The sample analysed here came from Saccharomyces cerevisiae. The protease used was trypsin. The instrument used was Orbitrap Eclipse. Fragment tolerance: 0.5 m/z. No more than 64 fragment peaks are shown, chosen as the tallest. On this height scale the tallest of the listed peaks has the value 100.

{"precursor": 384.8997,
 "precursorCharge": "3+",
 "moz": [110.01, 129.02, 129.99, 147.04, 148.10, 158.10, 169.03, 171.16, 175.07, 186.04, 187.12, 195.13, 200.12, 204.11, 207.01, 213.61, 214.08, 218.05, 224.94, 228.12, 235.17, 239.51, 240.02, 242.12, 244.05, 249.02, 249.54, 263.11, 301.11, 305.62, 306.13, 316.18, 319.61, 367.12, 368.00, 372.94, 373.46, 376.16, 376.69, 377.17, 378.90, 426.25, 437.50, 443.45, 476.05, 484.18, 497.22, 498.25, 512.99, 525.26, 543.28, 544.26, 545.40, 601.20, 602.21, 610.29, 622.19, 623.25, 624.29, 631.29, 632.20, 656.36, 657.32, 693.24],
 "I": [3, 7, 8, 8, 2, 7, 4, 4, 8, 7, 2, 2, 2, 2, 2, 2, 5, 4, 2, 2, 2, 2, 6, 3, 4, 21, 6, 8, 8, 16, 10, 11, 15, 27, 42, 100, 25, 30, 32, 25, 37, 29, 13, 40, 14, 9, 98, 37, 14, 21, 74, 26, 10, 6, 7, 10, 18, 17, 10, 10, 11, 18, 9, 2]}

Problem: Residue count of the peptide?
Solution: Length: 11 residues.

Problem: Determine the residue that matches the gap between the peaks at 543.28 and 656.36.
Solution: Gap: 113.08 | Match: leucine or isoleucine (L/I) | Residue mass: 113.08

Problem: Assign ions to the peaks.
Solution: y1 (147.04), y2 (218.05), y4 (426.25), y4^2 (213.61), y5 (497.22), y5^2 (249.02), y6 (610.29), y6^2 (305.62), b5 (543.28), b6 (656.36), y1-NH3 (129.99), y2-H2O (200.12), b5-H2O (525.26), b5-H2O^2 (263.11), prec-H2O^3 (378.90), imm. H (110.01), y5 13C (498.25), b5 13C (544.26), b6 13C (657.32)

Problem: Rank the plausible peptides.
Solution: RVVSTIAAHAK
ID confidence: fairly high, 95%

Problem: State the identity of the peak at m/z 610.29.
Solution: What appears at m/z 610.29 is y6, namely the last 6 residues (IAAHAK), charge 1+.

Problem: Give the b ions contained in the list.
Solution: b5 and b6.

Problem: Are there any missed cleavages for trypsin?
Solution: Missed cleavage count: 1; located after R1.